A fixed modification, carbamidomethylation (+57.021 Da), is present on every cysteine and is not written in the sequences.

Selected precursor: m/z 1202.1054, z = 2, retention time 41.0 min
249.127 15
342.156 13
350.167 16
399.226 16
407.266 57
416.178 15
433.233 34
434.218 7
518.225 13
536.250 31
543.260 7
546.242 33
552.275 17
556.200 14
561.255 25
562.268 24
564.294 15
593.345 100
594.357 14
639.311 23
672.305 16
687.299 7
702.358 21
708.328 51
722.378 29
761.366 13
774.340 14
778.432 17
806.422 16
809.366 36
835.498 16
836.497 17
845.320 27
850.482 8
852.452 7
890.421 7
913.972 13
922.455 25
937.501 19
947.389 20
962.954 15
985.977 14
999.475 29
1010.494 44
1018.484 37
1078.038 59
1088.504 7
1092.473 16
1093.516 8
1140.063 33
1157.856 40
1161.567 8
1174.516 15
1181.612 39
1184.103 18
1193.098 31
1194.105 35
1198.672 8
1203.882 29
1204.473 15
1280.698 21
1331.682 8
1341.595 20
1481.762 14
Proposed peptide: TFTTQETLSNSETIKEWFLK
Certainty: 99%
Modified residues: none
Explained intensity: 32%
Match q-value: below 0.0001
Source protein: Glucose-6-phosphate isomerase (pgi, A0AAC9D3M2)
Residues: 210-229
Stretches of unproven order: T1-F2, T4-E6, S9-N10, S11-I14, F18-K20
Peaks accounted for: 407.27 y3; 593.35 y4; 722.38 y5; 850.48 y6; 1280.70 y10; 1481.76 y12; 1078.04 y18²⁺; 249.13 b2; 350.17 b3; 708.33 b6; 809.37 b7; 922.46 b8; 1193.10 parent-H2O²⁺

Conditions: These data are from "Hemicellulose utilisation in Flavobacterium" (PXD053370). Sample origin: Flavobacterium sp. F52. The sample: material: whole cells; medium: minimal A medium with glucose. The sample was digested using trypsin. The data come from Orbitrap Fusion.